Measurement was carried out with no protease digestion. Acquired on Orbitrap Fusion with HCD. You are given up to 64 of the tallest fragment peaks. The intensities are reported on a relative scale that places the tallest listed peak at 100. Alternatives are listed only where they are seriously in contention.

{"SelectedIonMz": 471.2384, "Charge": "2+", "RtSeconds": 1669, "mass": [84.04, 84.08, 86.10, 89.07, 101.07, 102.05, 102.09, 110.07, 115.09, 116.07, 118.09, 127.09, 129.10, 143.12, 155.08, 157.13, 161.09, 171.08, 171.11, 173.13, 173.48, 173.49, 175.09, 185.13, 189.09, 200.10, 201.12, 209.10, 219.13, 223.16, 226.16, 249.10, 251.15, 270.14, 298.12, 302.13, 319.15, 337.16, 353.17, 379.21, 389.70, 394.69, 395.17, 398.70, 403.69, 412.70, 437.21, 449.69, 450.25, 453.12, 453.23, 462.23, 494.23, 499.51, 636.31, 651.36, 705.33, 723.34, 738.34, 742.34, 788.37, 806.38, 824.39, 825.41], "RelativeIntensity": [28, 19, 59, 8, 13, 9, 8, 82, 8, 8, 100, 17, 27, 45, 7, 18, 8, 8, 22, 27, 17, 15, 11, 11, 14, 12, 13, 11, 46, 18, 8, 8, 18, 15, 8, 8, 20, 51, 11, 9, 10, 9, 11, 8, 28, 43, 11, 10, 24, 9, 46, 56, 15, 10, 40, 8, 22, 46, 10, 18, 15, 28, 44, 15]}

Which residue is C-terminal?
Valine, V.

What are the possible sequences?
AQHLGESTV (confidence 0.99)

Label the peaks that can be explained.
118.09: y1, 219.13: y2, 200.10: b2, 337.16: b3, 450.25: b4, 636.31: b6, 723.34: b7, 824.39: b8, 412.70: b8²⁺, 201.12: y2-H2O, 319.15: b3-H2O, 705.33: b7-H2O, 353.17: b7-H2O²⁺, 806.38: b8-H2O, 403.69: b8-H2O²⁺, 462.23: parent-H2O²⁺, 143.12: int(LG-CO), 161.09: int(ST-CO), 171.08: int(ST-H2O), 171.11: int(LG), 189.09: int(ST), 223.16: int(HL-CO), 251.15: int(HL), 379.21: int(QHL), 437.21: int(HLGE), 84.04: imm E-H2O, 86.10: imm L/I, 101.07: imm Q, 102.05: imm E, 110.07: imm H

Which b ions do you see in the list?
b2, b3, b4, b6, b7 and b8.

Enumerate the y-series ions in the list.
y1 and y2.